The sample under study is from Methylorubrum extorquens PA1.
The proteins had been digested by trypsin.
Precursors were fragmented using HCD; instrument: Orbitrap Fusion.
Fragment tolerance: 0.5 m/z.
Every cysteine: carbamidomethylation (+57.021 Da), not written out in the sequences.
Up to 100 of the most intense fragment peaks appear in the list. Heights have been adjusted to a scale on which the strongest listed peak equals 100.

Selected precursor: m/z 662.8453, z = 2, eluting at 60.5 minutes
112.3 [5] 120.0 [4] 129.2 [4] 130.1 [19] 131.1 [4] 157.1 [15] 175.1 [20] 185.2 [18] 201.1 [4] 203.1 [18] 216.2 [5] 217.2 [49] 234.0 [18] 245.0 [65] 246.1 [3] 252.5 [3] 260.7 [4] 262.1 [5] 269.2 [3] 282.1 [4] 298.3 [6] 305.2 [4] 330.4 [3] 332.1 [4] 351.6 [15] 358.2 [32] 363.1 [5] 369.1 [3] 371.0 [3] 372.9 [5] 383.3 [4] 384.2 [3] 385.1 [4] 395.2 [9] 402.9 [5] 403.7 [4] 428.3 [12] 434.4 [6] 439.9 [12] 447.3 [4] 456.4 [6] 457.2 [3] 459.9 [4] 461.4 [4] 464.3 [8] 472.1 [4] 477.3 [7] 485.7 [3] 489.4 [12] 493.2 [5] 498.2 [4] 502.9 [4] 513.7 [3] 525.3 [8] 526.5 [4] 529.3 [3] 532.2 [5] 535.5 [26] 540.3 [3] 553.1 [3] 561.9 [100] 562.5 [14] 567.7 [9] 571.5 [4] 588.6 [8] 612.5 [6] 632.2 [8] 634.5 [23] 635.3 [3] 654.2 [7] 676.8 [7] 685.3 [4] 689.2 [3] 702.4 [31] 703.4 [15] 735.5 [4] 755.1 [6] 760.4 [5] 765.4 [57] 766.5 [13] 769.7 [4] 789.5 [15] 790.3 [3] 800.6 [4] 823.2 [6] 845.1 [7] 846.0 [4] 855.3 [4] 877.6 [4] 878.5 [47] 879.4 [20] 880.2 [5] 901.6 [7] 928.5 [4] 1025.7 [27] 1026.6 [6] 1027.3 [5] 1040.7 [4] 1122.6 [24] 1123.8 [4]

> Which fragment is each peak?
- y2 +SK, 234.0
- y3 +E, 363.1
- y4 +A, 434.4
- y5 +T, 535.5
- y6 +V, 634.5
- y7 +M, 765.4
- y8 +I, 878.5
- y8 2+, 439.9
- y9 +F, 1025.7
- y10 +P, 1122.6
- y10 2+, 561.9
- b2 +TT, 203.1
- b4 +PF, 447.3
- y1-H2O, 129.2
- y1-NH3, 130.1
- y2-H2O, 216.2
- y2-NH3, 217.2
- b2-H2O, 185.2
- b3-H2O, 282.1
- a2, 175.1
- imm. F, 120.0
- y7 iso1, 766.5
- y8 iso1, 879.4
- y9 iso1, 1026.6
- y10 iso1, 1123.8

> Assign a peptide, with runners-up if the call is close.
TTPFIMVTAESK - 99%

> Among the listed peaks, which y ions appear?
y2, y3, y4, y5, y6, y7, y8, y9 and y10.

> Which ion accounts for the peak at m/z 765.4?
m/z 765.4 corresponds to y7, i.e. the last 7 residues (MVTAESK), charge 1+.

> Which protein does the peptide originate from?
Response regulator (BK022_06525, A0A1S1P7M1), residues 81 to 92.